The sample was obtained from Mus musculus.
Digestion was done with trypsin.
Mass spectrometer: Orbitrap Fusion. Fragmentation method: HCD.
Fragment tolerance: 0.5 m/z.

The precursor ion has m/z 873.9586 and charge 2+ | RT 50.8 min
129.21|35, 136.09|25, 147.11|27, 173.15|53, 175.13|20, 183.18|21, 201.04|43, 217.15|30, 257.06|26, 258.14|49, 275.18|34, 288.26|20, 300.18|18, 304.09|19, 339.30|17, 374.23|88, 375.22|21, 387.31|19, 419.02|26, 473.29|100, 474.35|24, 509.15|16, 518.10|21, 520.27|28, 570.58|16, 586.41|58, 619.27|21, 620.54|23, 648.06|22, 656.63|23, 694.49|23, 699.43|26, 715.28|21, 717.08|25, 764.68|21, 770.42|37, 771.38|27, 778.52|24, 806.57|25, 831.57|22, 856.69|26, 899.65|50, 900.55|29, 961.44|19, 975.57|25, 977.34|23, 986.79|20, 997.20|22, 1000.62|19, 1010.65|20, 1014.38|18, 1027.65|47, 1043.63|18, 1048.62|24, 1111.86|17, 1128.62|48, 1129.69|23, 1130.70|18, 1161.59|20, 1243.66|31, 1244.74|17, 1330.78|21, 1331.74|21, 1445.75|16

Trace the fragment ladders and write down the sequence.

The uncharged mass of the precursor at m/z 873.9586 (2+) is 1745.903 Da.

y series, read from the C-terminus, starting from water plus a proton (19.018):
y1 147.11: +128.09 = K/Q
y2 275.18: +128.07 = K/Q
y3 374.23: +99.05 = V
y4 473.29: +99.06 = V
y5 586.41: +113.12 = L/I
y6 699.43: +113.02 = L/I
y7 770.42: +70.99 = A
y8 899.65: +129.23 = E
y9 1027.65: +128.00 = K/Q
y10 1128.62: +100.97 = T
y11 1243.66: +115.04 = D
y12 1330.78: +87.12 = S
y13 1445.75: +114.97 = D
Last y ion to MH+: 301.16 = possibly D + W (order not shown)

b ladder, read from the N-terminal end, beginning with a proton (1.007):
b2 201.04: +200.03 = possibly A + E, or C + P, or L/I + S, or T + V (order not shown)
b ion 619.27: +418.23 = an unread stretch
b ion 977.34: +358.07 = an unread stretch
b ion 1161.59: +184.25 = possibly A + L/I, or P + S (order not shown)

Joining the ladders at b 201.04 and y 1445.75: 101.13 = T

These singly charged ions give only part of the sequence: <200.03>TDSDT(K/Q)EALLVV(K/Q)(K/Q). L is written for L/I.

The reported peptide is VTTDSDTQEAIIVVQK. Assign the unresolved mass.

VT accounts for the 200.03 gap (calc. 200.116).
Its calculated mass is 1745.905 Da, and the precursor gives 1745.903.

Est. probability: 99%
Marked peaks: 147.11 is y1; 173.15 is a2; 183.18 is b2-H2O; 201.04 is b2; 257.06 is y2-H2O; 258.14 is y2-NH3; 275.18 is y2; 374.23 is y3; 375.22 is y3 iso1; 473.29 is y4; 474.35 is y4 iso1; 586.41 is y5; 619.27 is b6; 699.43 is y6; 770.42 is y7; 899.65 is y8; 900.55 is y8 iso1; 977.34 is b9; 1027.65 is y9; 1128.62 is y10; 1129.69 is y10 iso1; 1161.59 is b11; 1243.66 is y11; 1244.74 is y11 iso1; 1330.78 is y12; 1331.74 is y12 iso1; 1445.75 is y13